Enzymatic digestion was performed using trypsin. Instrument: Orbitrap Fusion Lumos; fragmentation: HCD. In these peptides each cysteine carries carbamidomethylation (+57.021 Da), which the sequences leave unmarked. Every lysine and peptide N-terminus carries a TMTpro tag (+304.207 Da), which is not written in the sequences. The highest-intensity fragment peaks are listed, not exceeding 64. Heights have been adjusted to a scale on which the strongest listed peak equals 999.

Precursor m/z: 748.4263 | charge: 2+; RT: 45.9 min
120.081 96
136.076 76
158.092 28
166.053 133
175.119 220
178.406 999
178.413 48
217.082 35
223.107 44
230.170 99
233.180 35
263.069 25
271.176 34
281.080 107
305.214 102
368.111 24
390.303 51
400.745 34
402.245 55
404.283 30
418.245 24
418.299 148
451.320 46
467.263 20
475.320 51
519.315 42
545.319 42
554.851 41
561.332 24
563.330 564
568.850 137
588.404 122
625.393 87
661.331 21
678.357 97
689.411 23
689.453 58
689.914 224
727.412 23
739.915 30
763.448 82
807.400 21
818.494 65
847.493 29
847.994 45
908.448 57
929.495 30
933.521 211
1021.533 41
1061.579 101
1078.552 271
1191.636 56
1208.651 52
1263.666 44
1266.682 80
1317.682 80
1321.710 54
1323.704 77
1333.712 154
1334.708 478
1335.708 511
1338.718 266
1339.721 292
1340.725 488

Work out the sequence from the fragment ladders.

The precursor sits at m/z 748.4263 with charge 2+, so the neutral mass is 1494.838 Da.

The y series goes from the C-terminus, and its starting value is water plus a proton (19.018):
y1 175.119: +156.101 = R
y 563.330: +388.211 = residues left unassigned
y 678.357: +115.027 = D
y 807.400: +129.043 = E
y 908.448: +101.048 = T
y 1021.533: +113.085 = L/I
y 1078.552: +57.019 = G
MH+ - last y ion: 417.29 = L/I with the terminal +304.21

b ions in order from the N-terminus, measured from a proton (1.007):
b1 418.299: +417.292 = L/I with the terminal +304.21
b2 475.320: +57.021 = G
b3 588.404: +113.084 = L/I
b4 689.453: +101.049 = T
b5 818.494: +129.041 = E
b6 933.521: +115.027 = D
b7 1061.579: +128.058 = Q
b8 1208.651: +147.072 = F
What is left from the last b ion to MH+ less water: 269.18 = a gap that fits L/I + R (order open)

The complement of y 175.119 lies 113.08 from b 1208.651: L/I

The assignment is LGLTEDQFIR, and calculation gives its mass as 1494.837 Da. The mass differences alone cannot distinguish L from I.

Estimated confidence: high, 99%
Peak assignments:
y1 +R	175.119
y4 +QFI	563.330
y5 +D	678.357
y6 +E	807.400
y7 +T	908.448
y8 +L	1021.533
y9 +G	1078.552
b1 +L	418.299
b2 +G	475.320
b3 +L	588.404
b4 +T	689.453
b5 +E	818.494
b6 +D	933.521
b7 +Q	1061.579
b8 +F	1208.651
y1-NH3	158.092
y2-NH3	271.176
y3-NH3	418.245
y4-H2O	545.319
y5-NH3	661.331
a1	390.303
precursor-NH3++	739.915
Imm-F	120.081
whole tag	305.214